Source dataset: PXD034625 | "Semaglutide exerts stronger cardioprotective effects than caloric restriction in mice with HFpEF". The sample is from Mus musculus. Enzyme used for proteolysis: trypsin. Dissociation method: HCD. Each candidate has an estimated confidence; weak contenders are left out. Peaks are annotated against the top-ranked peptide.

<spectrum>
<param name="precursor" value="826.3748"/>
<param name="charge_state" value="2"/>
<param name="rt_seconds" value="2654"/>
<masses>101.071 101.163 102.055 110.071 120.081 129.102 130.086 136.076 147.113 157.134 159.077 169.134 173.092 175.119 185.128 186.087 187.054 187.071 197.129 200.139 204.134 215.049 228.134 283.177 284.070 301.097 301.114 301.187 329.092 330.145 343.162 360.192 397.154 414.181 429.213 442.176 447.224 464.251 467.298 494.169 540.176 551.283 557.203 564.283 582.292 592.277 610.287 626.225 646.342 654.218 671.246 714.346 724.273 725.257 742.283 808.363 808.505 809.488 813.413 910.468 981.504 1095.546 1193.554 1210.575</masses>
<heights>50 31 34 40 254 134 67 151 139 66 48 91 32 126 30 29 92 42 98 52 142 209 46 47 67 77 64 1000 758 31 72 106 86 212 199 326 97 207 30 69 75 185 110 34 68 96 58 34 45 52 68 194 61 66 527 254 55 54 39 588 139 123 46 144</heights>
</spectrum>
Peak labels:
y1-H2O: 129.102
y1-NH3: 130.086
Y immonium: 136.076
y1: 147.113
int. PV-CO: 169.134
int. AN: 186.087
a2: 187.054
int. PV: 197.129
int. NL-CO: 200.139
y2: 204.134
b2: 215.049
int. NL: 228.134
y3-H2O: 283.177
a3: 301.097
int. DNA: 301.114
y3: 301.187
b3: 329.092
int. NLD: 343.162
int. PVY: 360.192
a4: 414.181
b4: 442.176
y4-NH3: 447.224
y4: 464.251
b5-NH3: 540.176
y5: 551.283
b5: 557.203
int. PVYSY: 610.287
b6-NH3: 654.218
b6: 671.246
y6: 714.346
b7-H2O: 724.273
b7-NH3: 725.257
b7: 742.283
y7: 813.413
y8: 910.468
y9: 981.504
y10: 1095.546
y11-NH3: 1193.554
y11: 1210.575
Best match: C(pyrocam)ANLDNAPVYSYPGK
Certainty: 75%
Lower-ranked matches: anything else, probability 25%